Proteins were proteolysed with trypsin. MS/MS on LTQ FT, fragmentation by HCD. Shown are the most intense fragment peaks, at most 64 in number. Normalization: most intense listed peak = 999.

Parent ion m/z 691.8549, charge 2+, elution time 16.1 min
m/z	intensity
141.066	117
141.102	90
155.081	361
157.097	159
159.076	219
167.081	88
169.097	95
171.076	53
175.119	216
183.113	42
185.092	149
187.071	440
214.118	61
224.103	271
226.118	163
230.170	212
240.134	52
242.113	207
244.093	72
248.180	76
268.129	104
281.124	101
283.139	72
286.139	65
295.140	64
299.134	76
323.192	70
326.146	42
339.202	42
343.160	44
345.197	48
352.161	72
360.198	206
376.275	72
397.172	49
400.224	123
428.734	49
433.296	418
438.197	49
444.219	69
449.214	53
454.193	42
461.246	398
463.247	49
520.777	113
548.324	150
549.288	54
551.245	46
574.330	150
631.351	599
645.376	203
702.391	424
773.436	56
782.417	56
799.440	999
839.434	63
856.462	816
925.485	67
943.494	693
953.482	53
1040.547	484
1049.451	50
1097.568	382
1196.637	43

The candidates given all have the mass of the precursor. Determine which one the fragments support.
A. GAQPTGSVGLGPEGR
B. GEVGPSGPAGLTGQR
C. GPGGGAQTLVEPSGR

Selected: B, GEVGPSGPAGLTGQR. b and y ion matches: 2 for A, 19 for B and 3 for C.

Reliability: 99%
Peak identities: 175.119 = y1, 360.198 = y3, 461.246 = y4, 574.330 = y5, 631.351 = y6, 702.391 = y7, 799.440 = y8, 400.224 = y8++, 856.462 = y9, 428.734 = y9++, 943.494 = y10, 1040.547 = y11, 520.777 = y11++, 1097.568 = y12, 549.288 = y12++, 1196.637 = y13, 187.071 = b2, 286.139 = b3, 343.160 = b4, 444.219 = y4-NH3, 782.417 = y8-NH3, 839.434 = y9-NH3, 925.485 = y10-H2O, 463.247 = y10-H2O++, 268.129 = b3-H2O, 159.076 = a2, 141.102 = PA-CO internal, 155.081 = GP internal, 157.097 = VG internal, 167.081 = PS-H2O internal, 169.097 = PA internal, 185.092 = PS internal, 224.103 = GPS-H2O internal, 226.118 = GPA internal, 242.113 = GPS internal, 283.139 = GPAG internal, 299.134 = GPSG internal, 339.202 = PAGL internal